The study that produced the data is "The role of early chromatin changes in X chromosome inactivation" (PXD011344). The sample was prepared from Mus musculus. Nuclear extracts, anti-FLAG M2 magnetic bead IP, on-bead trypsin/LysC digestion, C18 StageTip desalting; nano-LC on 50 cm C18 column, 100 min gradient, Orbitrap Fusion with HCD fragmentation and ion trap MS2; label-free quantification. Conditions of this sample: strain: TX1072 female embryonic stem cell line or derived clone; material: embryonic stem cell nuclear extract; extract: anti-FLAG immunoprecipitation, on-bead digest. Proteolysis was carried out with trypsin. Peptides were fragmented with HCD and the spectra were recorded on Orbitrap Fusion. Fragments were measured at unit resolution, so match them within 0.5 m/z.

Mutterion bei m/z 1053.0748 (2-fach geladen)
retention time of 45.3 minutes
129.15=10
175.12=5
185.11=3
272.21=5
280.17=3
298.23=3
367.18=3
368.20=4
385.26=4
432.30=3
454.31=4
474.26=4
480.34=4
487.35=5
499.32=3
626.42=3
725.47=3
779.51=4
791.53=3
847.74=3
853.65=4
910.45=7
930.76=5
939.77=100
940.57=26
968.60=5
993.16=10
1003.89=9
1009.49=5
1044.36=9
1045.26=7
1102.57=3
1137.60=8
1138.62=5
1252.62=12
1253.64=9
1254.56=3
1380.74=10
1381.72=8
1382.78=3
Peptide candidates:
  VKPSISIKDQVMYEALQR: secure, 99%
Mods: none; Precursor mass error: -0.0 ppm; Matched intensity: 64%; Cleavages seen: 10 of 17; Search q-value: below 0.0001; Observed mass: 2104.135 Da
Peak annotations: 175.12 -> y1 | 487.35 -> y4 | 725.47 -> b7 | 779.51 -> y6 | 853.65 -> b8 | 910.45 -> y7 | 939.77 -> y16++ | 968.60 -> b9 | 1003.89 -> y17++ | 1009.49 -> y8 | 1044.36 -> precursor-H2O++ | 1137.60 -> y9 | 1138.62 -> y9 iso1 | 1252.62 -> y10 | 1253.64 -> y10 iso1 | 1380.74 -> y11 | 1381.72 -> y11 iso1